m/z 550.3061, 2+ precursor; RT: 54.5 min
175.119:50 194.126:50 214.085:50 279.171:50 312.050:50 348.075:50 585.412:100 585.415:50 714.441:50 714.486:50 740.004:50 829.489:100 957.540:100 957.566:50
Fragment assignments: 175.119: y1+, 585.412: y5+, 829.489: y7+, 957.540: y9+
Proposed peptides:
1. AAGADEVIVVR (0.99)
Mods: none
Theoretical neutral mass: 1098.6033 Da
Explained intensity: 41%
Backbone bonds with an ion: 4 of 10
Protein match: Enoyl reductase (ER) domain-containing protein (CHLRE_11g476550v5, A8J6Y3)
Position in protein: 200-210
Species: Chlamydomonas reinhardtii
Order not fixed by the main ion series: G3-A4, D5-E6, V7-V10

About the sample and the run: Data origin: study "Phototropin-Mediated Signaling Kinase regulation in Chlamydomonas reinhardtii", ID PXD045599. Source species: Chlamydomonas reinhardtii. Phosphoproteomics of Chlamydomonas reinhardtii wild type and phototropin mutant cells to find kinases in the phototropin signaling pathway. Cells were dark acclimated and then exposed to blue light. The protease here was trypsin. Run on TripleTOF 5600.